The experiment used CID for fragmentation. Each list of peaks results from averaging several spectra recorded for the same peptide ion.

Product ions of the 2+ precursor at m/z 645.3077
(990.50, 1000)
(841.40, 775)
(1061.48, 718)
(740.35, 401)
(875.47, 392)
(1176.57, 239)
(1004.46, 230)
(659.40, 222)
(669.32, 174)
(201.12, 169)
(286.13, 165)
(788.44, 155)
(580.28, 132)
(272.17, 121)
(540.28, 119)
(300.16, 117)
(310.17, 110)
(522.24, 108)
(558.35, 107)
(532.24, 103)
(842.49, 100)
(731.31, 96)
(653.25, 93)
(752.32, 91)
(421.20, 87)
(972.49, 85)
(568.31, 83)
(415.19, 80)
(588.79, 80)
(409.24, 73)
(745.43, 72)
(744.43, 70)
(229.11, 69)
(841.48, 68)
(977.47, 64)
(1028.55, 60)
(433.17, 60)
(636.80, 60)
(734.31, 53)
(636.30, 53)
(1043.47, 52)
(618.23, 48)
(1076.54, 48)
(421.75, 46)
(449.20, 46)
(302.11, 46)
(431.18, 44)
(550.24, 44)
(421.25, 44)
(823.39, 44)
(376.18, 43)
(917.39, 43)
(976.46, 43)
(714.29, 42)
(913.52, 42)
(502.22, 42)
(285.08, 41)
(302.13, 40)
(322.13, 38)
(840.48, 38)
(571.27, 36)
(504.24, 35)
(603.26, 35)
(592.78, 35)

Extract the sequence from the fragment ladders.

The precursor ion (m/z 645.3077, charge 2+) has a neutral mass of 1288.601 Da.

From a start of water plus a proton (19.018), the y ions read from the C-terminal end:
y2 310.17: +291.15 = a mass that would fit K + Y
y3 409.24: +99.07 = V
y4 540.28: +131.04 = M
y5 669.32: +129.04 = E
y6 740.35: +71.03 = A
y7 841.40: +101.05 = T
y8 1004.46: +163.06 = Y
y9 1061.48: +57.02 = G
The gap from the last y ion to the whole peptide (MH+) is 228.13, which corresponds to a mass that would fit D + L/I, or E + V

b-ion ladder, read starting at the N-terminus, from a single proton (1.007):
b2 229.11: +228.10 = a mass that would fit D + L/I, or E + V, or M + P, or N + N
b3 286.13: +57.02 = G
b4 449.20: +163.07 = Y
b5 550.24: +101.04 = T

Reading, N- to C-terminus: [228.10 Da]GYTAEMV[291.15 Da] (unresolved stretches are given as masses).

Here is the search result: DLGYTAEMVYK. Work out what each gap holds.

- DL: calculated 228.111, observed 228.10
- YK: calculated 291.158, observed 291.15
Calculated mass 1288.601 Da; observed 1288.601 Da.

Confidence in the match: high, 99%
Peak assignments:
- a2, 201.12
- b2, 229.11
- b3, 286.13
- int(TAE), 302.13
- y2, 310.17
- int(GYT), 322.13
- y3, 409.24
- y7++, 421.20
- b4-H2O, 431.18
- int(TAEM), 433.17
- b4, 449.20
- y9-H2O++, 522.24
- b5-H2O, 532.24
- y4, 540.28
- b5, 550.24
- b6-H2O, 603.26
- prec-H2O++, 636.30
- prec-H2O++ isotope, 636.80
- y5, 669.32
- y6, 740.35
- y7-H2O, 823.39
- y7, 841.40
- y8, 1004.46
- y9-H2O, 1043.47
- y9, 1061.48